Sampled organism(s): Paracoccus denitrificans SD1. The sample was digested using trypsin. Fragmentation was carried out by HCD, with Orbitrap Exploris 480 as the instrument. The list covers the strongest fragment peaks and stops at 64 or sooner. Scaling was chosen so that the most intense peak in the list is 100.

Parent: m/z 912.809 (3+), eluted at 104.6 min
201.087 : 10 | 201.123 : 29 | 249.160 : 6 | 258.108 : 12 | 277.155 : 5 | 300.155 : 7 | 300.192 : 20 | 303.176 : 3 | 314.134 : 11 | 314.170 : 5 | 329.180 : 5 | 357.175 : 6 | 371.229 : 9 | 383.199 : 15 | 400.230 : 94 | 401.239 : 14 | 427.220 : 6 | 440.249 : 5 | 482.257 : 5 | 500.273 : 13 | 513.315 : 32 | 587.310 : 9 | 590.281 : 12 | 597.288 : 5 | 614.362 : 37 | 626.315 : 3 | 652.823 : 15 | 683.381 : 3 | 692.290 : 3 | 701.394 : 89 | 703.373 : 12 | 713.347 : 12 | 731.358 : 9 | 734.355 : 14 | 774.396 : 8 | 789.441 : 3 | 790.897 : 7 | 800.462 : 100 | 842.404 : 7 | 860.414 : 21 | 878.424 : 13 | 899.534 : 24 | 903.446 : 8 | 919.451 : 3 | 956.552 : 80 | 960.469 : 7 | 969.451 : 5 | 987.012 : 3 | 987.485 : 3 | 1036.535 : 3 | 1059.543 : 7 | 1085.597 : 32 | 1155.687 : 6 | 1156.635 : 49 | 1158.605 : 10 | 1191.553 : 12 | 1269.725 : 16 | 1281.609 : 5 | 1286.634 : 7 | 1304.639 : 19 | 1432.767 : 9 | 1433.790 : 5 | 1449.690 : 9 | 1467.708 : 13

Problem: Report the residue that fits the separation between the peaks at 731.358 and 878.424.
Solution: The gap comes to 147.066. The residue that fits is phenylalanine (F), residue mass 147.068.

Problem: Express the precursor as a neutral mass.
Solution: The value is 2735.405 Da, the product of (m/z − 1.00728) and 3.

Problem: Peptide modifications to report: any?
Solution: None to report.

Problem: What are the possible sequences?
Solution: TVVAESGSFPTDLYIAEGVVSTLPGAR (very strong)

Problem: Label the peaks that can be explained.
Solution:
- 201.087: internal AE
- 201.123: b2
- 249.160: internal LY-CO
- 258.108: internal AEG
- 277.155: internal LY
- 300.155: internal VAE
- 300.192: b3
- 303.176: y3
- 314.134: internal PTD
- 314.170: internal IAE
- 357.175: internal AEGV
- 371.229: b4
- 383.199: y4-NH3
- 400.230: y4
- 401.239: internal VSTL
- 427.220: internal PTDL
- 482.257: b5-H2O
- 500.273: b5
- 513.315: y5
- 590.281: internal PTDLY
- 614.362: y6
- 626.315: b7-H2O
- 683.381: y7-H2O
- 701.394: y7
- 713.347: b8-H2O
- 731.358: b8
- 800.462: y8
- 860.414: b9-H2O
- 878.424: b9
- 899.534: y9
- 956.552: y10
- 1085.597: y11
- 1156.635: y12
- 1191.553: b12
- 1269.725: y13
- 1286.634: b13-H2O
- 1304.639: b13
- 1432.767: y14
- 1449.690: b14-H2O
- 1467.708: b14

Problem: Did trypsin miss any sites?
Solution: Missed cleavages: none.

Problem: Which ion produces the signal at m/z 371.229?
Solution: It is b4 at m/z 371.229: the first 4 residues (TVVA), charge 1+.